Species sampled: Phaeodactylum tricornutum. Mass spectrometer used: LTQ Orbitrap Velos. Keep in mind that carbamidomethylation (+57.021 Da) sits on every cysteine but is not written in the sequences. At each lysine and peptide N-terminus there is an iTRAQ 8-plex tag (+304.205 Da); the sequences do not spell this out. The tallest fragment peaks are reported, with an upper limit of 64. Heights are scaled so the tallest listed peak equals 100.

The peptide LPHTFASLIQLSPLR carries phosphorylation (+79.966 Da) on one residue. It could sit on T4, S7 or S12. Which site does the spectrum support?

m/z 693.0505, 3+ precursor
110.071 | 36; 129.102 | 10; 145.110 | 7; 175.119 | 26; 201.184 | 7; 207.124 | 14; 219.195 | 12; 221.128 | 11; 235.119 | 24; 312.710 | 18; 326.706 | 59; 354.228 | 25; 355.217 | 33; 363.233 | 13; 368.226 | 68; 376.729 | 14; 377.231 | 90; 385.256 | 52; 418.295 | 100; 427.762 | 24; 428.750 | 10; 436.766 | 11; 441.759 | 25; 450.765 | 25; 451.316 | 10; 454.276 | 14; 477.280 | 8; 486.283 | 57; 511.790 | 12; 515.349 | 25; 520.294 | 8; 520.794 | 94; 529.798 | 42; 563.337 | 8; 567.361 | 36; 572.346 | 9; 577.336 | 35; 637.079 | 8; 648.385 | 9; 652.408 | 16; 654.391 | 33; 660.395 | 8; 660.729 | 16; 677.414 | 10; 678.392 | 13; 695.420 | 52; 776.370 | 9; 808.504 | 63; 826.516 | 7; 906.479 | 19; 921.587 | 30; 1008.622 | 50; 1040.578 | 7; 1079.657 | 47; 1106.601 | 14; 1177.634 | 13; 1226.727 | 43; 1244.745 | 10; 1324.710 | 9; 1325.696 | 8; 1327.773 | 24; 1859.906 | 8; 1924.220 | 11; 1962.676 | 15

The answer is S12, corresponding to LPHTFASLIQLS(+79.97)PLR. When tested against b7²⁺ at 529.798 and y7 at 906.479, the placement at S12 holds and the placement at S7 does not. Placement on S12 fits b4²⁺ at 377.231, b6²⁺ at 486.283 and b7²⁺ at 529.798; placement on T4 does not.

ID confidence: 99%
What each peak is: {"418.30": "b1", "520.79": "b7-H2O²⁺", "377.23": "b4²⁺", "368.23": "y3-NH3", "808.50": "y7-H3PO4", "326.71": "b3²⁺", "486.28": "b6²⁺", "695.42": "y6-H3PO4", "385.26": "y3", "1008.62": "y9-H3PO4", "1079.66": "y10-H3PO4", "1226.73": "y11-H3PO4", "529.80": "b7²⁺", "567.36": "y5-H3PO4", "110.07": "imm H", "577.34": "b8-H2O²⁺", "921.59": "y8-H3PO4", "175.12": "y1", "515.35": "b2", "450.77": "b5²⁺", "441.76": "b5-H2O²⁺", "1327.77": "y12-H3PO4", "235.12": "internal-PH", "906.48": "y7", "660.73": "prec-H3PO4³⁺ M+1", "652.41": "b3", "207.12": "internal-PH-CO", "454.28": "y4-H3PO4", "1106.60": "y9", "1177.63": "y10", "1324.71": "y11", "776.37": "y6-NH3", "660.40": "prec-H3PO4³⁺", "477.28": "b6-H2O²⁺", "1325.70": "y11 M+1", "1040.58": "b7-H2O"}